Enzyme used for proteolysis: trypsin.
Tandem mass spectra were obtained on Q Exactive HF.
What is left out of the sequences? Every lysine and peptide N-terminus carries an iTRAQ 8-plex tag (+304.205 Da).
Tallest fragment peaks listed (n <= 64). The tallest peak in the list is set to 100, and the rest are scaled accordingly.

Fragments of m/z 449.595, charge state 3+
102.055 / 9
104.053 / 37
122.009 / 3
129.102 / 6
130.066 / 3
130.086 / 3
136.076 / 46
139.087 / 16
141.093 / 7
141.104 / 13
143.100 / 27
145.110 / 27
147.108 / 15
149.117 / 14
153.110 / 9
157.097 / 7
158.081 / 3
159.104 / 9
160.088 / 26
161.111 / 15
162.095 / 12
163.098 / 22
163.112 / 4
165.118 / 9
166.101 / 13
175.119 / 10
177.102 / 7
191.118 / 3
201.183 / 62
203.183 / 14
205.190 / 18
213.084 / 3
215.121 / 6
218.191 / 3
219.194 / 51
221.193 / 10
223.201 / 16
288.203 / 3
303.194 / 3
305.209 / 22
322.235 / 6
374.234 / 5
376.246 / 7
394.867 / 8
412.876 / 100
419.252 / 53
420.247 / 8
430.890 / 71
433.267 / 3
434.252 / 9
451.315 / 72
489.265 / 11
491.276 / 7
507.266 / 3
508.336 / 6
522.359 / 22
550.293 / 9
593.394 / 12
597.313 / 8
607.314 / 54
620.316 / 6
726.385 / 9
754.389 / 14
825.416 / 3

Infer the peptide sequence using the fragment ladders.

Precursor record: m/z 449.595 | charge 3+ | neutral mass 1345.763 Da.

y series, read from the C-terminus, starting from water plus a proton (19.018):
y1 451.315: +432.297 = K(+304.21)
y2 522.359: +71.044 = A
y3 593.394: +71.035 = A
From the end of the y ladder to the whole peptide (MH+): 753.38 = a gap, left open

We read the b series from the N-terminus, starting from a proton (1.007):
b1 419.252: +418.245 = N with the terminal +304.21
b2 550.293: +131.041 = M
b3 607.314: +57.021 = G
b4 754.389: +147.075 = F
b5 825.416: +71.027 = A
Final b -> MH+ less water: 503.34 = tentatively A + K(+304.21), order unknown

The sequence assigned to this spectrum is NMGFAAK, and its computed mass is 1345.764 Da.

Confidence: 99%
Fragment assignments: y1 at 451.315, b3 at 607.314, b1 at 419.252, imm M at 104.053, cleaved tag at 305.209, y2 at 522.359, b4 at 754.389, y3 at 593.394, a4 at 726.385, b2 at 550.293, b5 at 825.416